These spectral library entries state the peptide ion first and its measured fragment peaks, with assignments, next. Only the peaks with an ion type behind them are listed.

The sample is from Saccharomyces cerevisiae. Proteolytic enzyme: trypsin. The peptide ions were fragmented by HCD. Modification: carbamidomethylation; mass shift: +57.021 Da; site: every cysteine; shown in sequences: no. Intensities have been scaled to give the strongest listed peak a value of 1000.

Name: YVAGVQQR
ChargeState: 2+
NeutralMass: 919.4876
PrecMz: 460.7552
msms:
  84.045: 162  # immonium Q-NH3
  101.072: 79  # immonium Q
  112.088: 47  # immonium R-NH3
  136.077: 1000  # immonium Y
  158.094: 91  # y1-NH3
  175.121: 372  # y1
  228.137: 49  # int. VAG
  235.147: 918  # a2
  263.142: 176  # b2
  286.155: 35  # y2-NH3
  414.215: 37  # y3-NH3
  431.241: 95  # y3
  587.333: 217  # y5
  641.343: 39  # y6-NH3
  658.370: 971  # y6
  757.439: 81  # y7
Reliability: 99%